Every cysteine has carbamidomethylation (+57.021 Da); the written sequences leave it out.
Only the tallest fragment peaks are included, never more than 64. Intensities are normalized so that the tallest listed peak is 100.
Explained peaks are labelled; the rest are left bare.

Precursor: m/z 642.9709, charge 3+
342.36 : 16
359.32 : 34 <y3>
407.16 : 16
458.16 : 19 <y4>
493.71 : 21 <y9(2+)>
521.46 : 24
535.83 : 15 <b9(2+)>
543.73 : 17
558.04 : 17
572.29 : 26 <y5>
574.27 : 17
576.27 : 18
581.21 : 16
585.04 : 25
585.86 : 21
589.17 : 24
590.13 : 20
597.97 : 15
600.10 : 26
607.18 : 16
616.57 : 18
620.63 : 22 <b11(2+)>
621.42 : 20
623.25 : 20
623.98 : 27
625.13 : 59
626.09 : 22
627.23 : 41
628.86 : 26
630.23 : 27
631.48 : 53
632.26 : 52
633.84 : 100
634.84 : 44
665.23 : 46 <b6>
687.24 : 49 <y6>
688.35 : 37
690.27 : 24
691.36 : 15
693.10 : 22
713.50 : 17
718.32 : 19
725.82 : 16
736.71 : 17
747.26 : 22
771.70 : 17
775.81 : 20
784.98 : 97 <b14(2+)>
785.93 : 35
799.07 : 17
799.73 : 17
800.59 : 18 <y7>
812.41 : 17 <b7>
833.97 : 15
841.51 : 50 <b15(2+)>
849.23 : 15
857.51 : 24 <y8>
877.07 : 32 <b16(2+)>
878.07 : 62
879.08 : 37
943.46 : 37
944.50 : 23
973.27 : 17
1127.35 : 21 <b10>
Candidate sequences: {"ASM[Oxidation]DMIFEEGLDNVIAR": "60%", "ASMDM[Oxidation]IFEEGLDNVIAR": "40%"}
The peaks do not settle the modification site.
Organism: Ceratopteris richardii
Neutral mass: 1925.891 Da

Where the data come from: Organism(s): Ceratopteris richardii. Recorded for this sample: run type: fraction series; material: frond extract; extract: native extract, size exclusion chromatography. The digesting enzyme was trypsin. MS/MS acquired on Orbitrap Fusion. Fragments were measured at unit resolution, so match them within 0.5 m/z.